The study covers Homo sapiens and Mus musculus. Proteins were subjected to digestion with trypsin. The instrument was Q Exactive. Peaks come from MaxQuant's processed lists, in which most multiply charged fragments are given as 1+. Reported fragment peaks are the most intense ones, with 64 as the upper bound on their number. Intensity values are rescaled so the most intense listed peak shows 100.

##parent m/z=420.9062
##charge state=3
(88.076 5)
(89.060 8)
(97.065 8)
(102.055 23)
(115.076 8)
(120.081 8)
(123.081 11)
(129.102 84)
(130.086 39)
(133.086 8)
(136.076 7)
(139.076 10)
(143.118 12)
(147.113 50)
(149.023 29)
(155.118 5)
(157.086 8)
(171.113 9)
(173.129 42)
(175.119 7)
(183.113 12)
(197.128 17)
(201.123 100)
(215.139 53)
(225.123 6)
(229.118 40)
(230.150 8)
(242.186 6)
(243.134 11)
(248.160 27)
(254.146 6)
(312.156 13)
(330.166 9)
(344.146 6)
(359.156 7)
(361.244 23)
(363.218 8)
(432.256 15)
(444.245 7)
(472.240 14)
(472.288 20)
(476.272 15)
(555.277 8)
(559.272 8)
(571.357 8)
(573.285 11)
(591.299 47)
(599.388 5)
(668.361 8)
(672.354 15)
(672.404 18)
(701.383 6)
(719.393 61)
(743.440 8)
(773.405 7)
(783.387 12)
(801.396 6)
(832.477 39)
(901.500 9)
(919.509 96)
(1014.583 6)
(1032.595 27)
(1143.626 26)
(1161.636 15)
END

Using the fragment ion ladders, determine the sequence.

Converting the precursor at m/z 420.9062 (3+) to neutral mass gives 1259.697 Da.

In the y series, reading runs from the C-terminus and begins at water plus a proton (19.018):
y1 147.113: +128.095 = K
y2 248.160: +101.047 = T
y3 361.244: +113.084 = L/I
y4 476.272: +115.028 = D
y5 591.299: +115.027 = D
y6 719.393: +128.094 = K
y7 832.477: +113.084 = L/I
y8 919.509: +87.032 = S
y9 1032.595: +113.086 = L/I
y10 1161.636: +129.041 = E
Beyond the last y ion, up to the whole peptide (MH+): 99.07 = V

The sequence assigned to this spectrum is VELSLKDDLTK, and its computed mass is 1259.697 Da. Caveat: nothing in these steps tells L from I.

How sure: very high
Peak labels:
| m/z | ion |
|---|---|
| 102.055 | imm(E) |
| 129.102 | y1-H2O |
| 130.086 | y1-NH3 |
| 147.113 | y1 |
| 197.128 | internal LT-H2O |
| 201.123 | a2 |
| 215.139 | internal LT |
| 225.123 | internal EL-H2O |
| 229.118 | b2 |
| 230.150 | y2-H2O |
| 242.186 | internal LK |
| 243.134 | internal EL |
| 248.160 | y2 |
| 312.156 | internal ELS-H2O |
| 330.166 | internal ELS |
| 344.146 | internal DDL |
| 359.156 | internal KDD |
| 361.244 | y3 |
| 444.245 | internal SLKD |
| 472.240 | internal LKDD |
| 476.272 | y4 |
| 573.285 | y5-H2O |
| 591.299 | y5 |
| 701.383 | y6-H2O |
| 719.393 | y6 |
| 832.477 | y7 |
| 901.500 | y8-H2O |
| 919.509 | y8 |
| 1014.583 | y9-H2O |
| 1032.595 | y9 |
| 1143.626 | y10-H2O |
| 1161.636 | y10 |